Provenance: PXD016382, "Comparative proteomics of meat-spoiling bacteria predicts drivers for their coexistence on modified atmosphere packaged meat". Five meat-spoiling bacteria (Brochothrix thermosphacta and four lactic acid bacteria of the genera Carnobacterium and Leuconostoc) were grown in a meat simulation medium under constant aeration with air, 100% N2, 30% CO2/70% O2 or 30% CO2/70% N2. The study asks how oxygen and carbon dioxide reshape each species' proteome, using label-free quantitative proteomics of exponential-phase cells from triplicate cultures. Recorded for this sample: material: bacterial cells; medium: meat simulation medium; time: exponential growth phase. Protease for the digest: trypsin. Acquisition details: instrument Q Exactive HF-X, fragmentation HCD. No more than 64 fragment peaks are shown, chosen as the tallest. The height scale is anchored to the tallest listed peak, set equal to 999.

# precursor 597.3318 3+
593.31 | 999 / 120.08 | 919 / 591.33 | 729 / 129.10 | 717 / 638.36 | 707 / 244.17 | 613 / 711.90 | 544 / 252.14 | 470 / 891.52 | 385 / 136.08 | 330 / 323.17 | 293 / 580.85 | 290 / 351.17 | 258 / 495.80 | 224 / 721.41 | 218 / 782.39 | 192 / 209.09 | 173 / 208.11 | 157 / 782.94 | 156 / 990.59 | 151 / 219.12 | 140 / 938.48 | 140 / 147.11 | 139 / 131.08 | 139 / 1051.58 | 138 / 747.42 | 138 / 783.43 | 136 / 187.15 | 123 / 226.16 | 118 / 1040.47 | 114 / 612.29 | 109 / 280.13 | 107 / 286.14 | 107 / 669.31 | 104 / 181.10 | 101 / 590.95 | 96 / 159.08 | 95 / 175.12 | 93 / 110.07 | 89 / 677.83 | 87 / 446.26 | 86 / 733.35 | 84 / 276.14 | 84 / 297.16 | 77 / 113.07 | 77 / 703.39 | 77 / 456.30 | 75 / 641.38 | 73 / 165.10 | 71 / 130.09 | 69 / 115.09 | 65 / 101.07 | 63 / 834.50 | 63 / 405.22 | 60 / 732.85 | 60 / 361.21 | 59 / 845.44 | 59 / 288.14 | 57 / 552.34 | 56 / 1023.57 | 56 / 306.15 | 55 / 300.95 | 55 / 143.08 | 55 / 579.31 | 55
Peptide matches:
1. QPAAFN(+0.98)GIVGLKPTYGR | high, 99%
Modifications: deamidation on N6
Elemental formula: C82H128N22O23
Calculated monoisotopic mass: 1788.9523 Da
Precursor error: +11.9 ppm
Cleavages seen: 12 of 16
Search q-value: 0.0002
Observed mass: 1788.974 Da
Stretches of unproven order: Q1-P2, P13-G16
Ion assignments: 101.07 = a1 | 115.09 = internal AA-CO | 120.08 = F immonium | 136.08 = Y immonium | 143.08 = internal AA | 175.12 = y1 | 208.11 = b2-H2O | 209.09 = b2-NH3 | 226.16 = internal KP | 280.13 = b3-NH3 | 286.14 = internal N(+0.98)GI | 297.16 = b3 | 351.17 = b4-NH3 | 361.21 = y6^2+ | 446.26 = y8^2+ | 495.80 = y9^2+ | 552.34 = y10^2+ | 580.85 = y11^2+ | 591.33 = p-H2O^3+ | 593.31 = y5 | 612.29 = b6-H2O | 638.36 = y12^2+ | 669.31 = b7-H2O | 711.90 = y13^2+ | 721.41 = y6 | 747.42 = y14^2+ | 782.39 = b8-H2O | 782.94 = y15^2+ | 834.50 = y7 | 891.52 = y8 | 938.48 = b10-H2O | 990.59 = y9 | 1051.58 = b11-H2O